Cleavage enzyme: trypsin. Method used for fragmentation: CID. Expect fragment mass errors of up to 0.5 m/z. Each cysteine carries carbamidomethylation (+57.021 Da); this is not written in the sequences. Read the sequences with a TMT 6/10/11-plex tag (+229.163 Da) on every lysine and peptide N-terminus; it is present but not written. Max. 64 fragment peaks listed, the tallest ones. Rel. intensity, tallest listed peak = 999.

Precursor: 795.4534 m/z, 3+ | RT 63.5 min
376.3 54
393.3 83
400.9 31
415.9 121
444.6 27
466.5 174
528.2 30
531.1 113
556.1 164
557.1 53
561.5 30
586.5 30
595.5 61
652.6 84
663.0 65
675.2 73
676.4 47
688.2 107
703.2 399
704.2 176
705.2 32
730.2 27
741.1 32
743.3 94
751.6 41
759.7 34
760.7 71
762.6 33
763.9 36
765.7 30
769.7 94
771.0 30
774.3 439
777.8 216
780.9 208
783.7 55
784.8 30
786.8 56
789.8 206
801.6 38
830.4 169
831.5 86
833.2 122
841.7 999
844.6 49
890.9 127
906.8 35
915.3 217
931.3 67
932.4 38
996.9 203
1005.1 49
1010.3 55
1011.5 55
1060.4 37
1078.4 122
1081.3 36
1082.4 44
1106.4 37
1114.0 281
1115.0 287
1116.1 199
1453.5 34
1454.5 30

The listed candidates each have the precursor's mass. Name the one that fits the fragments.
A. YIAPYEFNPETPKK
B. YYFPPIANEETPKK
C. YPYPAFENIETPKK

B
Matched b and y ion counts: 13 for A, 20 for B and 11 for C.

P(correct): 0.99
Assignments:
y1 376.3
y3 830.4
y3^2 415.9
y4 931.3
y4^2 466.5
y5 1060.4
y5^2 531.1
y7^2 652.6
y8^2 688.2
y11^2 841.7
y12^2 915.3
y13^2 996.9
b1 393.3
b2 556.1
b3 703.2
b6 1010.3
b7 1081.3
b9^2 663.0
b10 1453.5
b11^2 777.8
b13^2 1005.1
a2 528.2
a3 675.2
precursor-H2O^3 789.8
b2 13C 557.1
b3 13C 704.2
y3 13C 831.5
y4 13C 932.4
b10 13C 1454.5